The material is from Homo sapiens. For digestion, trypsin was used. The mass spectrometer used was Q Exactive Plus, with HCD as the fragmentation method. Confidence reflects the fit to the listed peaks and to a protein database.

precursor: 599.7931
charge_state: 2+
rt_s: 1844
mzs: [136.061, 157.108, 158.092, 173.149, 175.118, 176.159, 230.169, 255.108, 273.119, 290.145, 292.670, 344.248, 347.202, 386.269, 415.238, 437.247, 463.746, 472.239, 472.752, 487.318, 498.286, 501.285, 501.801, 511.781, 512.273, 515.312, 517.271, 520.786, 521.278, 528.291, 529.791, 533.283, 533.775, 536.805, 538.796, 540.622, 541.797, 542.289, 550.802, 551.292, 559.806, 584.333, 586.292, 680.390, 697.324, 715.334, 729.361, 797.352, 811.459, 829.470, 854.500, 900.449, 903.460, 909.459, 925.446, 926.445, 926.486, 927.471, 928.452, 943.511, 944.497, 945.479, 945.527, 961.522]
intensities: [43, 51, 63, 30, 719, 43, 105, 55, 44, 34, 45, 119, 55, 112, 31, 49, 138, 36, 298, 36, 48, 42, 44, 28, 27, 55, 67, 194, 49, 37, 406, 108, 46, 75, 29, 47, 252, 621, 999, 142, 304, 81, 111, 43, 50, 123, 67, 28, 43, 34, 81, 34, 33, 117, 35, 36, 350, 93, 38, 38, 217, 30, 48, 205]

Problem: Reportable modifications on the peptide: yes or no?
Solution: Yes, this peptide has a TMT 6/10/11-plex tag on the N-terminus and phosphorylation on S3.

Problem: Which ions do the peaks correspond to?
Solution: {"y1": 175.118, "y2": 290.145, "y4": 517.271, "b1": 386.269, "b2": 515.312, "y1-H2O": 157.108, "y1-NH3": 158.092, "y2-NH3": 273.119, "y5-H3PO4": 586.292, "y6-H3PO4": 715.334, "b2-NH3": 498.286, "b3-H3PO4": 584.333, "b5-H3PO4": 811.459, "b6-H3PO4": 926.486, "b6-H3PO4 2+": 463.746, "a2": 487.318, "precursor-H3PO4 2+": 550.802, "cleaved tag": 230.169}

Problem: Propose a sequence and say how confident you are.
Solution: (+229.16)-RES(+79.97)INDR
Probability: 0.98
Next best: n/a

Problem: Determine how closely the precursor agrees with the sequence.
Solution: The calculated m/z comes out at 599.7926, for an error of +0.9 ppm.

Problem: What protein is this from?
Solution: Tyrosine-protein kinase BAZ1B (BAZ1B, Q9UIG0), residues 187 to 193.

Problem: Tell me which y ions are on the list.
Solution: y1, y2 and y4.